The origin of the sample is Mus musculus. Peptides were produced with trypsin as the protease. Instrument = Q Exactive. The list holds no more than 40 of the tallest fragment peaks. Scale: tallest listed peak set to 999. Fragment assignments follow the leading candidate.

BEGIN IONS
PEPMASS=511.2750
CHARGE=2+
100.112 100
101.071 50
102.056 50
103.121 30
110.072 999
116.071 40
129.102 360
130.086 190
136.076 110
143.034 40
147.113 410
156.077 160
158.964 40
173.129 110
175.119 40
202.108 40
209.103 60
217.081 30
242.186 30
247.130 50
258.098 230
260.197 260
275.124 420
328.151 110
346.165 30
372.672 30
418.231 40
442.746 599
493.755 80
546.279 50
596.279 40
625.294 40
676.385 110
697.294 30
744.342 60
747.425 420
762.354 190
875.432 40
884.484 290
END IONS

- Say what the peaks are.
  147.113: y1 +K, 260.197: y2 +L, 676.385: y6, 747.425: y7 +A, 884.484: y8 +H, 442.746: y8^2, 275.124: b2 +HH, 346.165: b3 +A, 546.279: b5 +SI, 762.354: b7 +SE, 875.432: b8 +L, 129.102: y1-H2O, 130.086: y1-NH3, 242.186: y2-H2O, 328.151: b3-H2O, 744.342: b7-H2O, 372.672: b7-H2O^2, 247.130: a2, 209.103: int. HA, 217.081: int. SE, 102.056: immonium E, 110.072: immonium H

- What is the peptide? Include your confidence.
  HHASISELK (confident)

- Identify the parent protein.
  Protein 4.1 (Epb41, P48193), residues 675 to 683.

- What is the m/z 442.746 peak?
  The ion at m/z 442.746 is y8^2, corresponding to the last 8 residues (HASISELK), charge 2+.

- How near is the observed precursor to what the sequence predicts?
  Calculation gives m/z 511.2749, hence an error of +0.2 ppm.

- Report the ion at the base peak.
  The peak at m/z 110.072 is the ion immonium H, which here means the immonium ion of histidine.